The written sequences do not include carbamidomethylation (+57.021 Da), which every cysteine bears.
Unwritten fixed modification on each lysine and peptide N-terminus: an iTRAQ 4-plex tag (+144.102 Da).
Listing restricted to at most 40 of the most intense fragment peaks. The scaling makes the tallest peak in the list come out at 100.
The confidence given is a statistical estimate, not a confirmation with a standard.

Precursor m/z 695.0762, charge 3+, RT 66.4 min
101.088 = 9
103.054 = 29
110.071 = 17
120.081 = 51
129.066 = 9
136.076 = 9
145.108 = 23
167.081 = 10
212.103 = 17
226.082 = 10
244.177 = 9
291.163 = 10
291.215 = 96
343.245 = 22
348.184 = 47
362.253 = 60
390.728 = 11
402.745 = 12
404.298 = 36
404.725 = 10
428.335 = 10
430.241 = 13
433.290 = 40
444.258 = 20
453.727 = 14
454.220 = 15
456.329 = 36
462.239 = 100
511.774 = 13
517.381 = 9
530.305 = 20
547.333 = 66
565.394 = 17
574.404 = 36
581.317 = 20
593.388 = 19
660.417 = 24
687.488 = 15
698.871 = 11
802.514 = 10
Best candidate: VVLHPNYSQVDIGLIK 99%
PTMs: only the fixed ones
Chemical formula: C91[13C]6H159N23[15N]2O25
Monoisotopic mass: 2082.2081 Da
Intensity explained: 39%
Bond coverage: 11 of 15
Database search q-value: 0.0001
Species: Homo sapiens
Observed mass: 2082.207 Da
Order not fixed by the main ion series: P5-N6, Y7-V10
Fragment ions: 291.215 [y1], 456.329 [b3], 404.298 [y2], 574.404 [y4], 145.108 [cleaved tag], 343.245 [b2], 593.388 [b4], 565.394 [a4], 110.071 [imm. H], 687.488 [y5], 402.745 [b6^2], 698.871 [b11^2], 428.335 [a3], 802.514 [y6], 517.381 [y3], 136.076 [imm. Y], 244.177 [b1]

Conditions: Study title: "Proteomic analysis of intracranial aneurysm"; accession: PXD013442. The sample under study is from Homo sapiens. Sample details: material: brain vessel tissue; groups in itraq mix: control and three intracranial aneurysm subgroups (pooled). Digestion enzyme: trypsin. Mass spectrometer: LTQ Orbitrap. Fragmentation method: HCD.